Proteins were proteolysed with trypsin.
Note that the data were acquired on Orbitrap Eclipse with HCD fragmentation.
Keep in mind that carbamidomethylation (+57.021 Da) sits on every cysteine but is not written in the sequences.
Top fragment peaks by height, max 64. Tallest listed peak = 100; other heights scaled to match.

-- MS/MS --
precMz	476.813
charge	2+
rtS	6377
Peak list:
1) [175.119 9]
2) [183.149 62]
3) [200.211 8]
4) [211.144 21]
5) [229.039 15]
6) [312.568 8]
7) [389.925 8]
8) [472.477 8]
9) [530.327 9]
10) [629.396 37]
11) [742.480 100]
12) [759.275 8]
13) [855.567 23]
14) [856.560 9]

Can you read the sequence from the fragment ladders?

Given a precursor m/z of 476.813 and a charge of 2+, the neutral mass equals 951.611 Da.

In the y series, reading runs from the C-terminus and begins at water plus a proton (19.018):
y1 175.119: +156.101 = R
y(n) 530.327: +355.208 = unidentified residues
y(n) 629.396: +99.069 = V
y(n) 742.480: +113.084 = L/I
y(n) 855.567: +113.087 = L/I
Gap from the last y ion to MH+: 97.05 = P

Together the steps give PLLV{355.208}R, with each open stretch written as its mass. L stands for leucine or isoleucine, which have the same mass.

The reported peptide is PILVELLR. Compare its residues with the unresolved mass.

The gap of 355.208 is ELL, calculated 355.211.
Calculated mass 951.612 Da; observed 951.611 Da.

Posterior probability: 0.99
Peak assignments: 742.480: y6 | 183.149: a2 | 629.396: y5 | 855.567: y7 | 211.144: b2 | 175.119: y1 | 530.327: y4